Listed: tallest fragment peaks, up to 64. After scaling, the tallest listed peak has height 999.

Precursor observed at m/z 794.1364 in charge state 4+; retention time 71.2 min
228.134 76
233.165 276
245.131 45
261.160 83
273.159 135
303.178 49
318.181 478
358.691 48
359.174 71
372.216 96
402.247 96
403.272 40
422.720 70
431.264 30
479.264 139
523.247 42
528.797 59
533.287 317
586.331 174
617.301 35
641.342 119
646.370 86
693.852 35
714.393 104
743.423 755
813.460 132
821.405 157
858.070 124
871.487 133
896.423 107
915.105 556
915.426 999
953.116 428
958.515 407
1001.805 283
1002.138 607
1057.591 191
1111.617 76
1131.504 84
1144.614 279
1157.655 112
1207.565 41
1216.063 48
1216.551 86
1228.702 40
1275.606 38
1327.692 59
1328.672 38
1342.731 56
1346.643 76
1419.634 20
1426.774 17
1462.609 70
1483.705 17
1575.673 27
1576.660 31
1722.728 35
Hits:
* GIFLGDQWRDSAWGTSDHSVSQPIMVQR (0.99)
Modifications: none
Chemical formula: C139H209N41O43S
Calculated monoisotopic mass: 3172.5149 Da
Precursor mass error: +0.5 ppm
Share of listed intensity explained: 61%
Protein match: Pumilio homolog 1 (Pum1, Q80U78)
Protein positions: 165-192
Protein's organism: Mus musculus
Observed mass: 3172.516 Da
Annotated peaks:
| m/z | ion |
|---|---|
| 228.134 | int(VQ) |
| 233.165 | int(IF-CO) |
| 245.131 | int(IM) |
| 261.160 | int(IF) |
| 303.178 | y2 |
| 318.181 | b3 |
| 359.174 | int(MVQ) |
| 372.216 | y6 2+ |
| 402.247 | y3 |
| 403.272 | a4 |
| 431.264 | b4 |
| 533.287 | y4 |
| 641.342 | y11 2+ |
| 646.370 | y5 |
| 743.423 | y6 |
| 821.405 | y15 2+ |
| 871.487 | y7 |
| 915.105 | y24 3+ |
| 958.515 | y8 |
| 1001.805 | y26 3+ |
| 1002.138 | y26 3+ isotope |
| 1057.591 | y9 |
| 1144.614 | y10 |
| 1216.063 | b22 2+ |
| 1275.606 | b11 |
| 1346.643 | b12 |

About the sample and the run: The sample derives from Mus musculus. Sample details: material: nuclear extract; extract: GFP-trap immunoprecipitate. Enzyme used for proteolysis: trypsin. Data were collected with HCD fragmentation on Q Exactive HF-X.